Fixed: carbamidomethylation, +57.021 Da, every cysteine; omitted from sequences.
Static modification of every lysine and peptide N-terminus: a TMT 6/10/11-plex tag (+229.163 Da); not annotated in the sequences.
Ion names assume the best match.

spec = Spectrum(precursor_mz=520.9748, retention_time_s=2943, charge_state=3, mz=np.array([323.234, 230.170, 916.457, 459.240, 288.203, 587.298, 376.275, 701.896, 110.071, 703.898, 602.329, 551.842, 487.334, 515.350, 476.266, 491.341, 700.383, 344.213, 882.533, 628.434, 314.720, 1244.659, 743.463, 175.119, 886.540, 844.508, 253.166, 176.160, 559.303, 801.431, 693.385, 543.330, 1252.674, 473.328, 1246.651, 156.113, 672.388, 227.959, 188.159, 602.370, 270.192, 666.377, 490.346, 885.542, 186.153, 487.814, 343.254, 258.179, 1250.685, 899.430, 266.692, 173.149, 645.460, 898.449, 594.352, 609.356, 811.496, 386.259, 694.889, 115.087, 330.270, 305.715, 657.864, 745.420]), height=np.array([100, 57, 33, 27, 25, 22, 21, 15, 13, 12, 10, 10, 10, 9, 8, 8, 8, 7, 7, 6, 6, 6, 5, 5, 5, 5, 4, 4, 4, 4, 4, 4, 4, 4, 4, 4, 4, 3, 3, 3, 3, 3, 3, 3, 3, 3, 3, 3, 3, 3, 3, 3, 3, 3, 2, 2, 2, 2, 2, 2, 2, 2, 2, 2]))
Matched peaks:
  376.275 y(1)
  266.692 y(2)^2
  645.460 y(3)
  323.234 y(3)^2
  487.814 y(6)^2
  551.842 y(7)^2
  609.356 y(8)^2
  344.213 b(1)
  459.240 b(2)
  587.298 b(3)
  700.383 b(4)
  801.431 b(5)
  916.457 b(6)
  515.350 y(2)-17
  258.179 y(2)-17^2
  628.434 y(3)-17
  314.720 y(3)-17^2
  743.463 y(4)-17
  844.508 y(5)-17
  543.330 y(7)-17^2
  898.449 b(6)-18
  899.430 b(6)-17
  559.303 a(3)
  672.388 a(4)
  270.192 LR internal
  230.170 tag ion
Top hit: NDQLTDLRK (high, 99%)
Modified residues: only the fixed ones; Molecular formula: C61[13C]8H119N17[15N]2O21; Monoisotopic mass: 1559.9037 Da; Mass error: -0.7 ppm; Matched intensity: 64%; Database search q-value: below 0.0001; Organism: Drosophila melanogaster; Stretches of unproven order: none

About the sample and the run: The origin of the sample is Drosophila melanogaster. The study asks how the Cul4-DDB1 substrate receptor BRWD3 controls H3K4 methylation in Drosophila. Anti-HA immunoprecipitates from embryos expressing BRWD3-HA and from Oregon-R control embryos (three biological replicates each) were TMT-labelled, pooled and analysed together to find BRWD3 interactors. The proteins had been digested by trypsin. Note that the data were acquired on Orbitrap Fusion with HCD fragmentation.